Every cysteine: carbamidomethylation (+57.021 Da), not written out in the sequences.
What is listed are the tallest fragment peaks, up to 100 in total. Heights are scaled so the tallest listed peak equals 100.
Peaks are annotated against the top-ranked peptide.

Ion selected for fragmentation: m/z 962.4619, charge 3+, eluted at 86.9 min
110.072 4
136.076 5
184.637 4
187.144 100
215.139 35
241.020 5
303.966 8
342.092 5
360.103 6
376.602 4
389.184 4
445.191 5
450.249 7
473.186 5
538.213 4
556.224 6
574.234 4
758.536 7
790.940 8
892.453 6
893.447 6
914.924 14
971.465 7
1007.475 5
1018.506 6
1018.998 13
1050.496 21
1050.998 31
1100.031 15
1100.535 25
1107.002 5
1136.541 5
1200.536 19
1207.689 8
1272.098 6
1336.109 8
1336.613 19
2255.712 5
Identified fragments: 450.249 y3 +M[Oxidation]RK, 1200.536 y10, 914.924 y16 2+, 971.465 y17 2+ +L, 1050.496 y19 2+ +SA, 1100.031 y20 2+ +V, 215.139 b2 +TI, 574.234 b5 +EDD, 1136.541 y10-CH4SO, 1018.506 y19-CH4SO 2+, 556.224 b5-H2O, 187.144 a2, 342.092 internal EDD-H2O, 360.103 internal EDD, 473.186 internal IEDD, 110.072 imm(H), 1050.998 y19 2+ M+1, 1100.535 y20 2+ M+1
First choice: TIEDDLVSALVQAGCIPENHGTDM[Oxidation]RK
Estimated probability: 0.90
Next best: none found
Theoretical neutral mass: 2884.3695 Da | Mass error: -2.0 ppm | Intensity explained: 70% | Cleavages seen: 8 of 25 | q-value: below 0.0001 | Protein match: Pseudouridylate synthase 1 homolog (Pus1, Q9WU56) | Location: 107-132 | Measured neutral mass: 2884.364 Da

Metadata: Species of origin: Mus musculus. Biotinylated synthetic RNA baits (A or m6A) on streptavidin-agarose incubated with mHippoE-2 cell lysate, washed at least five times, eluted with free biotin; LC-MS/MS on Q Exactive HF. Conditions of this sample: strain: mHippoE-2; material: hippocampal cell line lysate; extract: RNA pulldown, streptavidin-agarose, biotin elution. The proteins were cleaved with trypsin. Source instrument: Q Exactive HF.